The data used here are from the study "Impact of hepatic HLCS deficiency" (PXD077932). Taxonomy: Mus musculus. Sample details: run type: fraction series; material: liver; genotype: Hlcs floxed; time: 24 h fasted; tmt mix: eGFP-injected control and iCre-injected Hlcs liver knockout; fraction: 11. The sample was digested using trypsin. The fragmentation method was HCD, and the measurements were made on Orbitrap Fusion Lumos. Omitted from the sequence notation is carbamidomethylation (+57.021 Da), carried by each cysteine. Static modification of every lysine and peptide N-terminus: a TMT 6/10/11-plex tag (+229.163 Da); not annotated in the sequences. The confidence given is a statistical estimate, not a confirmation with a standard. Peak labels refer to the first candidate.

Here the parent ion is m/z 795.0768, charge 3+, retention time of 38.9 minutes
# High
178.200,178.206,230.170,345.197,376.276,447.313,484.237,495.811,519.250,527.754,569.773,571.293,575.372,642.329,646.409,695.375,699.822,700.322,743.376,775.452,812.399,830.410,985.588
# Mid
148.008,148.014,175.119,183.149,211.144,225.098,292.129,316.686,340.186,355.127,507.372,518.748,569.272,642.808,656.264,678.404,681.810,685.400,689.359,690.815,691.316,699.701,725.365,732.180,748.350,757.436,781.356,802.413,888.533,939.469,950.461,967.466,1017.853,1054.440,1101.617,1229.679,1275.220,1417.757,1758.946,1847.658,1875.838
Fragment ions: y1 = 376.276 | y2 = 447.313 | y3 = 575.372 | y4 = 646.409 | y5 = 775.452 | y6 = 888.533 | y7 = 985.588 | b1 = 345.197 | b3 = 571.293 | b4 = 642.329 | b5 = 743.376 | b6 = 830.410 | b7 = 967.466 | b7^2+ = 484.237 | b8^2+ = 527.754 | b11^2+ = 699.822 | b12^2+ = 748.350 | y5-18 = 757.436 | b5-18 = 725.365 | b6-18 = 812.399 | b8-18^2+ = 518.748 | b9-18^2+ = 569.272 | b11-18^2+ = 690.815 | a6 = 802.413 | a7 = 939.469 | internal PL-28 = 183.149 | internal PL = 211.144 | internal SH = 225.098 | internal PLE = 340.186 | intact tag = 230.170 | b9-18^2+ iso1 = 569.773 | b11-18^2+ iso1 = 691.316 | b11^2+ iso1 = 700.322
Best hit: DPEATSHSTQDPLEAQAK, probability 99%
PTMs: only the fixed ones | Precursor mass error: +0.7 ppm | Explained intensity: 68% | Bond coverage: 14 of 17 | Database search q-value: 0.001 | Source protein: Plasma protease C1 inhibitor (Serping1, P97290) | Species: Mus musculus